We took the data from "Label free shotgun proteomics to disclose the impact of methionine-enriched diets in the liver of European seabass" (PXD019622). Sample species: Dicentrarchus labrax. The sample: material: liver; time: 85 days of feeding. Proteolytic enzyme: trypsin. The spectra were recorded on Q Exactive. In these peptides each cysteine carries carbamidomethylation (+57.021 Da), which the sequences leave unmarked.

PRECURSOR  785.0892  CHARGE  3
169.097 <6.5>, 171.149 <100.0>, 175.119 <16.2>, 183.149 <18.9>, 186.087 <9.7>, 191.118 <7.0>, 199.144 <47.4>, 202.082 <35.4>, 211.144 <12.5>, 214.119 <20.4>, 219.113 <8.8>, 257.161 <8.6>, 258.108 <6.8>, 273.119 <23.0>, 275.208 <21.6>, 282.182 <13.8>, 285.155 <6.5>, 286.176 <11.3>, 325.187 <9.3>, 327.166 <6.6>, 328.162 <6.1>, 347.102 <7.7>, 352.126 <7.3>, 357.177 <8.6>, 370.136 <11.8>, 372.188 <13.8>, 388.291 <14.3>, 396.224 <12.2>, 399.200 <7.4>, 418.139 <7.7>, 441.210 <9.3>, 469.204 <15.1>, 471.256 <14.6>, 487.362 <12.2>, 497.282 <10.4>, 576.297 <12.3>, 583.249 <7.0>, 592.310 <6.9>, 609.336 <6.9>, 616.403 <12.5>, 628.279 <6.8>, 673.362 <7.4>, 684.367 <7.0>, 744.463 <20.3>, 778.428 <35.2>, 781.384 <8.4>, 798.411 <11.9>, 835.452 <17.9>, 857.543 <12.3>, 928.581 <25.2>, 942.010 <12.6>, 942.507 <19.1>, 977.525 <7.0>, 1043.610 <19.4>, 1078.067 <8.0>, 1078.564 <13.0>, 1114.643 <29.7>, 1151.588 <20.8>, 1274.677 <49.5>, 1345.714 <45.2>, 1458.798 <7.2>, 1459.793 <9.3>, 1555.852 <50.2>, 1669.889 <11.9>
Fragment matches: y2+ at 275.208 | y3+ at 388.291 | y4+ at 487.362 | y5+ at 616.403 | y6+ at 744.463 | y7+ at 857.543 | y8+ at 928.581 | y9+ at 1043.610 | y10+ at 1114.643 | y11+ at 1274.677 | y12+ at 1345.714 | y12++ at 673.362 | y13+ at 1458.798 | y14+ at 1555.852 | y14++ at 778.428 | y15+ at 1669.889 | y15++ at 835.452 | y18++ at 942.010 | y19++ at 977.525 | y21++ at 1078.067 | b2+ at 199.144 | b3+ at 286.176 | b5+ at 471.256 | b8+ at 684.367 | b9+ at 798.411 | b9-NH3+ at 781.384 | a2+ at 171.149 | PL-CO internal at 183.149 | NA internal at 186.087 | SN internal at 202.082 | PL internal at 211.144 | VN internal at 214.119 | QE internal at 258.108 | SNA internal at 273.119 | PLA internal at 282.182 | AGGV internal at 285.155 | NPL internal at 325.187 | GGVN internal at 328.162 | CAD internal at 347.102 | QEV internal at 357.177 | VSNA internal at 372.188 | NPLA internal at 396.224 | ACAD internal at 418.139 | PLACAD internal at 628.279 | y18++ 13C at 942.507 | y21++ 13C at 1078.564 | y13+ 13C at 1459.793
Call: VVSNAGGVNPLACADAIQEVIKK
Confidence in the match: 99%
Modifications: only the fixed ones
Calculated monoisotopic mass: 2352.2471 Da
Explained intensity: 84%
Cleavages seen: 18 of 22
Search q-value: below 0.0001
Organism: Dicentrarchus labrax
Neutral mass: 2352.246 Da
Stretches of unproven order: G6-V8